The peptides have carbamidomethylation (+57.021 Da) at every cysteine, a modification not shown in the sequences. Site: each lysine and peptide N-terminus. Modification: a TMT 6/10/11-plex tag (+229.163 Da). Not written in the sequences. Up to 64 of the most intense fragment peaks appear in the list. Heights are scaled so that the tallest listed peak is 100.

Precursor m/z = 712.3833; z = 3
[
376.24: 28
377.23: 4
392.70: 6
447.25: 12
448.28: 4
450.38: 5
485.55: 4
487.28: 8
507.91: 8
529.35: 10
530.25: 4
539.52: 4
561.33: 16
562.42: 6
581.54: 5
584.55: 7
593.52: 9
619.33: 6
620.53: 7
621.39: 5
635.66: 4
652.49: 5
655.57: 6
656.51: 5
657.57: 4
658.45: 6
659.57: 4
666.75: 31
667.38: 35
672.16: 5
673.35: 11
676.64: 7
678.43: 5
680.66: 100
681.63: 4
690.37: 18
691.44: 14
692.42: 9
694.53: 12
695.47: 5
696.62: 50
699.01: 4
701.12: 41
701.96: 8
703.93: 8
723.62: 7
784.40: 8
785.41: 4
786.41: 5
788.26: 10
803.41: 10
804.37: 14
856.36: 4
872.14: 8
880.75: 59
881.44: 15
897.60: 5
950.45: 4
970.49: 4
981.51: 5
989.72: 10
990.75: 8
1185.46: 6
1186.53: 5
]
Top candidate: GLSPAQ(+0.98)ADSQFLENAK (prob. 0.95)
Modified residues: deamidation on Q6
Molecular formula: C88[13C]8H153N21[15N]2O31
Monoisotopic mass: 2134.1312 Da
Error: -1.5 ppm
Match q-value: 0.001
Protein match: Band 4.1-like protein 2 (Epb41l2, O70318)
Position in protein: 377-392
Precursor neutral mass: 2134.128 Da
Order not shown by the fragments: G1-S3, P4-Q6, A7-D8
Identified fragments: b15^2+ at 880.75, b11^2+ at 666.75, y1 at 376.24, y4 at 690.37, y3 at 561.33, y2 at 447.25, y4-NH3 at 673.35, b13^2+ at 788.26, y5 at 803.41, b9^2+ at 529.35, b10^2+ at 593.52, b3 at 487.28, b6 at 784.40, y3 isotope at 562.42, y5-NH3 at 786.41, y1 isotope at 377.23, y6 at 950.45, y2 isotope at 448.28, b8 at 970.49

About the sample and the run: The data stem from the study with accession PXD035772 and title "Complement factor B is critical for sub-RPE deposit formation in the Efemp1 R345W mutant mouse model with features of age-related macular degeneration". Taxon: Mus musculus. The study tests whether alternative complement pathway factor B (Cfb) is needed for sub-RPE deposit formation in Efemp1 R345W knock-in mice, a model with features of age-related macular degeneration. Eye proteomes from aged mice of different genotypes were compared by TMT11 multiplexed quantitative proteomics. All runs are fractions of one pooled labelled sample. Digestion: trypsin. MS2 spectra: CID, acquired on Orbitrap Fusion Lumos. Expect fragment mass errors of up to 0.5 m/z.